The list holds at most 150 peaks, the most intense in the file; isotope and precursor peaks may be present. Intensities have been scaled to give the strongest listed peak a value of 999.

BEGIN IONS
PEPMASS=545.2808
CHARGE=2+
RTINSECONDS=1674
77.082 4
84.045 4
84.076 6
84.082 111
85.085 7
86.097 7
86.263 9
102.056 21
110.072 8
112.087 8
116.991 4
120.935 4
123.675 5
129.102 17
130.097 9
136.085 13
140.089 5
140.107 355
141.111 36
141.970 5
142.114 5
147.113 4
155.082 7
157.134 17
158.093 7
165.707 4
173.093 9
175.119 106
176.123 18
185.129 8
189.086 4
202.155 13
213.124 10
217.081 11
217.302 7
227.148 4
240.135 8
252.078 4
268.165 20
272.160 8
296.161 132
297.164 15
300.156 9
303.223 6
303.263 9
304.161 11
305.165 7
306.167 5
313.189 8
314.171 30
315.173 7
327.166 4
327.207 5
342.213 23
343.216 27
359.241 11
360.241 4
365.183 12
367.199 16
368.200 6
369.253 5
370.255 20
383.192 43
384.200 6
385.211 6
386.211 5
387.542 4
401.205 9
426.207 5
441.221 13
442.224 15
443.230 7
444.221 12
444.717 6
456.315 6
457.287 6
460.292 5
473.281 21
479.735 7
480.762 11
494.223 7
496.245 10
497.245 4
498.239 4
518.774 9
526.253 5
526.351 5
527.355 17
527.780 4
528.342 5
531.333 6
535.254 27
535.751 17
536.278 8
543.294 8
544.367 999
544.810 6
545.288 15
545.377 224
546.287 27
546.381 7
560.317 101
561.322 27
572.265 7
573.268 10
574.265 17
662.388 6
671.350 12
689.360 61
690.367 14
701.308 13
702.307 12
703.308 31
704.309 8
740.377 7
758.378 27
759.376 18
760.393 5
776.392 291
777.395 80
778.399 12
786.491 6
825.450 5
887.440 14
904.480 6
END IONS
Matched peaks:
y1: 175.119
y2: 359.241
y3: 473.281
y4: 560.317
y5: 689.360
y6: 776.392
y7²⁺: 480.762
b2: 314.171
b3: 401.205
y1-NH3: 158.093
y2-NH3: 342.213
y4-NH3: 543.294
y5-H2O: 671.350
y6-H2O: 758.378
b2-H2O: 296.161
b3-H2O: 383.192
a1: 102.056
p-H2O²⁺: 536.278
internal SE-CO: 189.086
internal SE: 217.081
internal K[Propionyl]S: 272.160
imm E-H2O: 84.045
imm R-NH3: 112.087
y1+i: 176.123
b2-H2O+i: 297.164
b2+i: 315.173
y2+i: 360.241
y4+i: 561.322
y5+i: 690.367
y6-H2O+i: 759.376
y6+i: 777.395
y6+2i: 778.399
Peptide: EK[Propionyl]SESNK[Propionyl]R (90%)
Calculated monoisotopic mass: 1088.5462 Da
Precursor error: +0.8 ppm
Intensity explained: 31%
Backbone bonds with an ion: 7 of 7
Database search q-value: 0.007
Protein's organism: Homo sapiens

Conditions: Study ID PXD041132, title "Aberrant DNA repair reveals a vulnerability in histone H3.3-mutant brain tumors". Source organism: Homo sapiens. Experimental condition: strain: U2OS; material: cells (histone gel bands from total extract). Protease: trypsin. Setup: Q Exactive HF, HCD.